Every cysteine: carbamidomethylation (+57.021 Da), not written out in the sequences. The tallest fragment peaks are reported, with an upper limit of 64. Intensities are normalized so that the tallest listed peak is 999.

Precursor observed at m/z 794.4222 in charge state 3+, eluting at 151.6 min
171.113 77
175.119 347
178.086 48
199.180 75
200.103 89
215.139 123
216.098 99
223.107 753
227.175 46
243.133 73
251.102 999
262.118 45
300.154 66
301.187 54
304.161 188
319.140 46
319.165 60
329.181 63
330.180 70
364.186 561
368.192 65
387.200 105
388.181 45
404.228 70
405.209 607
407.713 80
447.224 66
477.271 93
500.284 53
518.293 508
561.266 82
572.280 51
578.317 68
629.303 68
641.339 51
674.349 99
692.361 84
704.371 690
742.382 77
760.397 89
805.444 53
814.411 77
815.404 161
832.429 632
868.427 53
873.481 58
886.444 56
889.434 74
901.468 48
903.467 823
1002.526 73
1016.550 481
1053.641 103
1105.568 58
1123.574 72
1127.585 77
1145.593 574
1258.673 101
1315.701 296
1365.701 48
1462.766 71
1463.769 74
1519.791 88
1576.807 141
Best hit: SYIITGGLGGFGLELAQWLTER
Chance of being right: 0.99
Modifications: none | Calculated mass: 2380.2427 Da | Explained intensity: 90% | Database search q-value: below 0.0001
Fragment annotation:
171.113,internal GL
175.119,y1
199.180,internal II-CO
200.103,internal AQ
215.139,internal IT
216.098,internal TGG
223.107,a2
227.175,internal II
243.133,internal LE
251.102,b2
262.118,internal GGF
300.154,internal GLE
304.161,y2
319.140,internal GGFG
329.181,internal ITGG
364.186,b3
387.200,y3-H2O
388.181,y3-NH3
405.209,y3
407.713,y6-H2O^2
447.224,internal FGLE
477.271,b4
500.284,y4-H2O
518.293,y4
578.317,b5
674.349,b7-H2O
692.361,b7
704.371,y5
760.397,y13^2
805.444,b8
815.404,y6-NH3
832.429,y6
886.444,y7-NH3
901.468,b10-H2O
903.467,y7
1016.550,y8
1105.568,b12-H2O
1123.574,b12
1127.585,y9-H2O
1145.593,y9
1258.673,y10
1315.701,y11
1365.701,b14
1462.766,y12
1463.769,y12 M+1
1519.791,y13
1576.807,y14

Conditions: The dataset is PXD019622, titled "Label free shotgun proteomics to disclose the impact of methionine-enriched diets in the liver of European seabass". The sample derives from Dicentrarchus labrax. Conditions of this sample: material: liver; time: 85 days of feeding. The sample was digested using trypsin. These spectra were measured on Q Exactive.